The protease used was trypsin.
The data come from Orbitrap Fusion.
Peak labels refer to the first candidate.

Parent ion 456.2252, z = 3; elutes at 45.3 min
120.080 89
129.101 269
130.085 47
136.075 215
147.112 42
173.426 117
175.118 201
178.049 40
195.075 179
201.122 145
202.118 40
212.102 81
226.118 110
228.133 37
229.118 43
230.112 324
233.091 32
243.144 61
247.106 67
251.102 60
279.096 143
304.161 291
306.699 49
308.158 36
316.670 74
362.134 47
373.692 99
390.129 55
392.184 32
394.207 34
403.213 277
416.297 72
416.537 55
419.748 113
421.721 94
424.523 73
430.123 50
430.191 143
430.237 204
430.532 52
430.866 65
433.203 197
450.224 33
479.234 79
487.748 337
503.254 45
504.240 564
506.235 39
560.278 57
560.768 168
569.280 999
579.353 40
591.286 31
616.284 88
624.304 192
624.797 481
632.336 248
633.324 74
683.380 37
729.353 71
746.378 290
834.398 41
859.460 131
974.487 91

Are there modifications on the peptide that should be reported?
No modification to report.

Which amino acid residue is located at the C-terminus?
Residue: arginine (R).

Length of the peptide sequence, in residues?
Its length is 11 residues.

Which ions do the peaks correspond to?
175.118: y1 +R
304.161: y2 +E
433.203: y3 +E
504.240: y4 +A
632.336: y5 +K
316.670: y5++
746.378: y6 +N
373.692: y6++
859.460: y7 +L
430.237: y7++
974.487: y8 +D
487.748: y8++
569.280: y9++ +Y
230.112: b2 +TQ
308.158: y5-NH3++
729.353: y6-NH3
421.721: y7-NH3++
479.234: y8-NH3++
560.278: y9-H2O++
560.768: y9-NH3++
624.304: y10-H2O++
624.797: y10-NH3++
212.102: b2-H2O
202.118: a2
450.224: p-H2O+++
201.122: int DL-CO
228.133: int LN
229.118: int DL
243.144: int NK
251.102: int YD-CO
279.096: int YD
136.075: immonium Y

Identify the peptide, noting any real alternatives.
TQYDLNKAEER
Estimated confidence: 99%

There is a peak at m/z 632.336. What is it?
At m/z 632.336: y5, corresponding to the last 5 residues (KAEER), charge 1+.